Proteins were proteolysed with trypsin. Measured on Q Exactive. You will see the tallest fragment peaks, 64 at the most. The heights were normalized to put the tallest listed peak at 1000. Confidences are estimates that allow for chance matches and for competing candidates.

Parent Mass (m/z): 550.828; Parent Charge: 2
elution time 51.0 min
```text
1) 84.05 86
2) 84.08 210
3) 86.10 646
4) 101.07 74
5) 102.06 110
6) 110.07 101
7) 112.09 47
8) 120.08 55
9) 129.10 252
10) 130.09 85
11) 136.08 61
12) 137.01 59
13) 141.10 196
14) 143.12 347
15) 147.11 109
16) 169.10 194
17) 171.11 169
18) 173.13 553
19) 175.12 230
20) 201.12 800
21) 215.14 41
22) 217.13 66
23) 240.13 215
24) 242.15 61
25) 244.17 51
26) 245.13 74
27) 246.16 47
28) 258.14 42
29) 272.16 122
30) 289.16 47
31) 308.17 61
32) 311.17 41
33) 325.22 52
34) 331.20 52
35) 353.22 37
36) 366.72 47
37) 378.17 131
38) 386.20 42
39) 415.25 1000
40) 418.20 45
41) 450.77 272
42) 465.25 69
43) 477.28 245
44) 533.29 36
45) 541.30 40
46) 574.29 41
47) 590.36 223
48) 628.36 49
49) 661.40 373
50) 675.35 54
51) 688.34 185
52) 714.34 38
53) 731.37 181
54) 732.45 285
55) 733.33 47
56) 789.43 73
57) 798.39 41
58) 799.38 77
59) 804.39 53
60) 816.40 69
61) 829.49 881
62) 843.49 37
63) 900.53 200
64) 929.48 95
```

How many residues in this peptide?
Its length is 11 residues.

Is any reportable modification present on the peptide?
No modification to report.

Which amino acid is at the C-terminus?
R = arginine.

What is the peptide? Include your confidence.
- SLAPAAISSKR, 90%

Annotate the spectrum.
175.12 y1 +R | 477.28 y4 +SSK | 590.36 y5 +I | 661.40 y6 +A | 331.20 y6++ | 366.72 y7++ +A | 829.49 y8 +P | 415.25 y8++ | 900.53 y9 +A | 450.77 y9++ | 201.12 b2 +SL | 272.16 b3 +A | 173.13 a2 | 244.17 a3 | 141.10 internal-AP-CO | 169.10 internal-AP | 240.13 internal-APA | 311.17 internal-APAA | 353.22 internal-LAPA | 84.08 immonium K-NH3 | 86.10 immonium L/I | 112.09 immonium R-NH3
Probable second peptide in the scan: RLASTSDIEEKENR, charge 3, m/z 549.95; its peaks: 289.16 y2 | 418.20 y3 | 675.35 y5 | 731.37 b7 | 804.39 y6